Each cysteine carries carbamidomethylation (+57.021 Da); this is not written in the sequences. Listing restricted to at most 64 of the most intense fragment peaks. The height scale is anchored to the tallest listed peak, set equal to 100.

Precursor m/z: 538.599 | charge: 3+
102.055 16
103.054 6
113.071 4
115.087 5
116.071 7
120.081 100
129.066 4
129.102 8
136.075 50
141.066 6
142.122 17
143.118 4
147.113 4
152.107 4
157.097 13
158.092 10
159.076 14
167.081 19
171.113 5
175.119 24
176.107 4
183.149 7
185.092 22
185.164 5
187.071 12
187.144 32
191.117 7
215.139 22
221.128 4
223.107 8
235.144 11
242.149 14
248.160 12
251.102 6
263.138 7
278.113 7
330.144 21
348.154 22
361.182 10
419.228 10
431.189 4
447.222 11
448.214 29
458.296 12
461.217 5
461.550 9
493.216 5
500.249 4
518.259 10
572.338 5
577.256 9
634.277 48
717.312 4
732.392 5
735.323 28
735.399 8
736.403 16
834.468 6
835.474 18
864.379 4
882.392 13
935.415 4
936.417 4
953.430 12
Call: ITPSYVAFTGESGER (99%)
Theoretical neutral mass: 1612.7733 Da | Share of listed intensity explained: 75% | Observed mass: 1612.775 Da
Explained peaks: 175.119: y1+ | 361.182: y3+ | 448.214: y4+ | 577.256: y5+ | 634.277: y6+ | 735.323: y7+ | 882.392: y8+ | 953.430: y9+ | 215.139: b2+ | 732.392: b7+ | 158.092: y1-NH3+ | 431.189: y4-NH3+ | 717.312: y7-H2O+ | 864.379: y8-H2O+ | 935.415: y9-H2O+ | 187.144: a2+ | 141.066: int. TG-H2O | 143.118: int. VA-CO | 157.097: int. PS-CO | 159.076: int. TG | 167.081: int. PS-H2O | 171.113: int. VA | 185.092: int. PS | 187.071: int. GE | 223.107: int. SY-CO | 235.144: int. YV-CO | 251.102: int. SY | 263.138: int. YV | 330.144: int. PSY-H2O | 348.154: int. PSY | 419.228: int. VAFT | 447.222: int. PSYV | 518.259: int. PSYVA | 102.055: E immonium | 120.081: F immonium | 136.075: Y immonium | 936.417: y9-H2O+ M+1
Probable second peptide in the scan: AGIVYNPITK, 2+, precursor 538.31. Ions: 129.066: b2+ | 147.113: y1+ | 242.149: b3+ | 248.160: y2+ | 458.296: y4+ | 572.338: y5+ | 735.399: y6+ | 834.468: y7+

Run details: In terms of species, the sample is from Brugia malayi. Peptides were produced with trypsin as the protease. Instrument of acquisition: Q Exactive.